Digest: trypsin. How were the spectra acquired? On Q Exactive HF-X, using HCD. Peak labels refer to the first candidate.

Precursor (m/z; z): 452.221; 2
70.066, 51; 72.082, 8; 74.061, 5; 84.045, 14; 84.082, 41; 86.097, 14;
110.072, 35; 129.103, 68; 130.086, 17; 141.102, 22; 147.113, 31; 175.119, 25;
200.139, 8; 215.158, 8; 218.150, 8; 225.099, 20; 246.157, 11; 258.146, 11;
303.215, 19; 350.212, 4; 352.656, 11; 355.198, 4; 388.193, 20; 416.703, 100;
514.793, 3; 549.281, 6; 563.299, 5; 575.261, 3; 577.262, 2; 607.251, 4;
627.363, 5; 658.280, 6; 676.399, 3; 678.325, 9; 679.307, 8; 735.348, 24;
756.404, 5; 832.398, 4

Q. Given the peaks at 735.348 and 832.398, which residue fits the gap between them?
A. That is a gap of 97.050, so it matches proline (P) (residue mass 97.053).

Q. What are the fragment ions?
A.
mz,ion
70.07,immonium P
84.05,immonium E-H2O
84.08,immonium K-NH3
129.10,y1-H2O
130.09,y1-NH3
141.10,a2
147.11,y1
303.22,y2
416.70,y7^2+
563.30,y4
678.33,y5
735.35,y6
832.40,y7

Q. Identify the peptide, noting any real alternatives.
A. APGDEMRK
Confidence: 0.99